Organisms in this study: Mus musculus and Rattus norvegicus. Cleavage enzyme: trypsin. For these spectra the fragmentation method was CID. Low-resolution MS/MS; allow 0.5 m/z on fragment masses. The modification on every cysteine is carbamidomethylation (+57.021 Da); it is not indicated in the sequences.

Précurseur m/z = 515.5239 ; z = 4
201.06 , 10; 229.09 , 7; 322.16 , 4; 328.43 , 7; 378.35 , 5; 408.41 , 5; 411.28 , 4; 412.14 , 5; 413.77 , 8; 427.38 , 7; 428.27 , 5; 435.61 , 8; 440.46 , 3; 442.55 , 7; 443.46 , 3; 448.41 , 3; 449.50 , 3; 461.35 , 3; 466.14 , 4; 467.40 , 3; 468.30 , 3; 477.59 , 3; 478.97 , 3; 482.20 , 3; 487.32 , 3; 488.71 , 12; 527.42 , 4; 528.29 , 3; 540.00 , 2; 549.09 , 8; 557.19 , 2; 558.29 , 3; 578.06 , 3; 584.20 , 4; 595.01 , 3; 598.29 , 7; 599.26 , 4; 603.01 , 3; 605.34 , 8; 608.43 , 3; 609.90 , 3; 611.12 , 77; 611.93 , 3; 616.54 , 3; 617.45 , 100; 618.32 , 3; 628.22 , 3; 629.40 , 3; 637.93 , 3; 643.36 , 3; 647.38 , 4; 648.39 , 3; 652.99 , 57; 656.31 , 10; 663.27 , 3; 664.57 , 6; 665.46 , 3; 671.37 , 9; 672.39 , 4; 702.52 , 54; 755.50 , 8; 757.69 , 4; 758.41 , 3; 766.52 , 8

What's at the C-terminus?
Arginine [R].

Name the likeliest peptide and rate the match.
* DIVSLQVAPLHPCQQPTR, very high, 99%

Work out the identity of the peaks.
629.40	y5
617.45	y10++
652.99	y11++
435.61	y11+++
702.52	y12++
766.52	y13++
611.12	y16+++
229.09	b2
656.31	b6
755.50	b7
201.06	a2

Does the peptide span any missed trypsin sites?
None present.

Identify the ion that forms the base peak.
The peak at m/z 617.45 is assigned to y10++, which represents the last 10 residues (PLHPCQQPTR), charge 2+.

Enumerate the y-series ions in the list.
y5, y10, y11, y12, y13 and y16.